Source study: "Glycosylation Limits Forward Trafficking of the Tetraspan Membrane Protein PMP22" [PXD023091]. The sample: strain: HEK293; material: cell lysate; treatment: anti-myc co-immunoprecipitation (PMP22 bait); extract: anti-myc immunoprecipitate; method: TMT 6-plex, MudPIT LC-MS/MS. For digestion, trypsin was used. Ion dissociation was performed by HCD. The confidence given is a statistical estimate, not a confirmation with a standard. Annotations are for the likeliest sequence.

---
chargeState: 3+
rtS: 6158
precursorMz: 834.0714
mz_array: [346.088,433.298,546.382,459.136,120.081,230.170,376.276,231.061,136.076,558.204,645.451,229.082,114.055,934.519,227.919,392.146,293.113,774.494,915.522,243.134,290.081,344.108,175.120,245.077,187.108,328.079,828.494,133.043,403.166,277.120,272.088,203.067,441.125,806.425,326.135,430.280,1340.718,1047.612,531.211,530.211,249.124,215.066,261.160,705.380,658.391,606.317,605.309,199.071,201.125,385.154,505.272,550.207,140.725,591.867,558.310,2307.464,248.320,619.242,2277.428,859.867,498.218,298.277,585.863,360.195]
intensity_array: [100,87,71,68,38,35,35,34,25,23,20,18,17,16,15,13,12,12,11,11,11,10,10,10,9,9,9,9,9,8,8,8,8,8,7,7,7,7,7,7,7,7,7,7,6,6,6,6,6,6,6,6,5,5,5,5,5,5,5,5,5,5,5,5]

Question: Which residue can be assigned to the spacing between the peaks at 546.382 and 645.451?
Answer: The observed gap, 99.069, agrees with the residue mass of valine (V), 99.068.

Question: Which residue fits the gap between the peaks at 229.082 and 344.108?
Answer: Difference 115.026, in line with aspartate (D) (residue mass 115.027).

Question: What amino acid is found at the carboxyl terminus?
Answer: Lysine, symbol K.

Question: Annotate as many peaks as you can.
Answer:
mz,ion
376.28,y1 +K[TMT6plex]
433.30,y2 +G
546.38,y3 +I
645.45,y4 +V
774.49,y5 +E
934.52,y6 +C[Carbamidomethyl]
1047.61,y7 +L
114.06,b1 +[Acetyl]-A
229.08,b2 +D
344.11,b3 +D
459.14,b4 +D
558.20,b5 +V
441.13,b4-H2O
530.21,a5
203.07,int. DD-CO
231.06,int. DD
243.13,int. EL
245.08,int. ED
249.12,int. FE-CO
261.16,int. LF
277.12,int. FE
290.08,int. C[Carbamidomethyl]E
293.11,int. YE
346.09,int. DDD
385.15,int. ELC[Carbamidomethyl]-H2O
392.15,int. FED
403.17,int. ELC[Carbamidomethyl]
120.08,imm F
133.04,imm C(cam)
136.08,imm Y
230.17,intact tag

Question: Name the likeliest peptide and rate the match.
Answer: [Acetyl]-ADDDVLFEDVYELC[Carbamidomethyl]EVIGK[TMT6plex]
Conf.: 99%
Alternatives: nothing close

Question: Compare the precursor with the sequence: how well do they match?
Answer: The theoretical value, m/z 834.0716, yields a relative error of -0.2 ppm.

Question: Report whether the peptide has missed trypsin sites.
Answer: Zero missed sites.